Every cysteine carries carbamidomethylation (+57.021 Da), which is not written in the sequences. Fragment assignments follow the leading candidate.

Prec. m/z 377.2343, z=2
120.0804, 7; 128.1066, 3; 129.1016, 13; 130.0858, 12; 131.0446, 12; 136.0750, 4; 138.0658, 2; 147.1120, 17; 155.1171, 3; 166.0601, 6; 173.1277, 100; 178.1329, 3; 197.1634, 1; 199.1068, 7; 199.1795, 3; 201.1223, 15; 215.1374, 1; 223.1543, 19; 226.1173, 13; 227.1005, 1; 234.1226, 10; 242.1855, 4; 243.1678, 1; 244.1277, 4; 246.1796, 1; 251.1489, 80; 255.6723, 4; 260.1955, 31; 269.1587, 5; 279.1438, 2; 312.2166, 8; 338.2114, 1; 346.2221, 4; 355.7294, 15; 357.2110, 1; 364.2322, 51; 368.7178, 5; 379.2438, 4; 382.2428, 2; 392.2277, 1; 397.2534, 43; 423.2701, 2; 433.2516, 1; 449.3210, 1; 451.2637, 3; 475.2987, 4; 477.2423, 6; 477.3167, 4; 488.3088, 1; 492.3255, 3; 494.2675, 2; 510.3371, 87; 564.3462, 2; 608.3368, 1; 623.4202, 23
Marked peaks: 147.11 y1; 260.20 y2; 269.16 b2; 494.27 b5; 129.10 y1-H2O; 130.09 y1-NH3; 242.19 y2-H2O; 243.17 y2-NH3; 251.15 b2-H2O; 477.24 b5-NH3; 368.72 prec-NH3^2+; 226.12 int(GPA)
Proposed sequence: K[Carbamyl]PGPALK (65%); alternatively [Carbamyl]-KPGPALK (25%)
Species: Homo sapiens

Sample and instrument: The biological source of the sample is Homo sapiens. Experimental condition: material: serum; clinical group: HLA-conferred type 1 diabetes risk; time: time of delivery. The digestion used trypsin. Instrument = Q Exactive HF; fragmentation = HCD.